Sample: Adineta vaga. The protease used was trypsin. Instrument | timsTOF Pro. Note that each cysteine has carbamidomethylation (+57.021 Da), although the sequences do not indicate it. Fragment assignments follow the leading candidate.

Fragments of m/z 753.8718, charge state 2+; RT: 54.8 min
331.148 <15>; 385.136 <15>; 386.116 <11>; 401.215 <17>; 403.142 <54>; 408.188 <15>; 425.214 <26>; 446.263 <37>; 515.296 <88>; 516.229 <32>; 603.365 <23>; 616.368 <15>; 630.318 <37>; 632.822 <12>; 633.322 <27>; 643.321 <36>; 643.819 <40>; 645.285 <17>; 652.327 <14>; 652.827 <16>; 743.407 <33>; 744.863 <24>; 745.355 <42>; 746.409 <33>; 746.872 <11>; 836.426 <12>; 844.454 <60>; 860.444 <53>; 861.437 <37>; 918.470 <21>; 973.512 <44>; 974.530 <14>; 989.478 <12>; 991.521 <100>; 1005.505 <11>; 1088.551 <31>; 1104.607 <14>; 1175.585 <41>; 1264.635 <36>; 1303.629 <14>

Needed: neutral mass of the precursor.
1505.729 Da, the result of (m/z minus 1.00728) times 2.

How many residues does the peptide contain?
It has 13 residues.

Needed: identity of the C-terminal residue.
That is arginine (R).

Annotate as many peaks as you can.
385.136 -> b3-H2O, 386.116 -> b3-NH3, 401.215 -> y4-NH3, 403.142 -> b3, 515.296 -> y5, 516.229 -> b4, 630.318 -> y6, 632.822 -> y11²⁺, 645.285 -> b5-H2O, 743.407 -> y7, 744.863 -> precursor-H2O²⁺, 745.355 -> precursor-NH3²⁺, 844.454 -> y8, 973.512 -> y9-H2O, 991.521 -> y9, 1104.607 -> y10, 1264.635 -> y11

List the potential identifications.
NQCIFTIDPATAR
Conf.: very high, 99%